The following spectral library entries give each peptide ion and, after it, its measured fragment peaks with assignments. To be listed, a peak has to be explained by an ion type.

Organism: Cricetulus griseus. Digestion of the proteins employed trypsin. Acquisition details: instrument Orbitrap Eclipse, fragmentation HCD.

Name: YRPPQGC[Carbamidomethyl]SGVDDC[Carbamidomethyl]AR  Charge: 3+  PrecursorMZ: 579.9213
175.119 8 y1
195.113 4 internal-PP
218.060 2 internal-GC[Carbamidomethyl]
226.119 3 internal-PQ
246.156 4 y2
303.146 50 b2-NH3
320.172 45 b2
321.672 8 b5^2+
323.172 5 internal-PPQ
341.671 4 b6-NH3^2+
350.183 9 b6^2+
368.159 6 y6^2+
380.193 3 internal-PPQG
406.188 22 y3
417.226 6 b3
430.198 14 b7^2+
473.714 7 b8^2+
493.219 6 b9-H2O^2+
502.225 10 b9^2+
521.215 28 y4
540.224 2 internal-PPQGC[Carbamidomethyl]
551.760 9 b10^2+
614.342 6 a5
636.242 100 y5
642.337 20 b5
661.268 7 y12^2+
671.364 3 a6
699.358 20 b6
700.788 2 y13-H2O^2+
701.290 4 y13-H2O^2+ M+1
709.794 49 y13^2+
735.310 23 y6
787.844 4 y14^2+
792.332 49 y7
831.392 4 a7
859.389 10 b7
861.357 3 y8-H2O
879.364 49 y8
918.427 2 a8
946.420 5 b8
975.447 3 a9
1003.443 25 b9
1039.394 4 y9
1096.416 15 y10
Posterior probability: 99%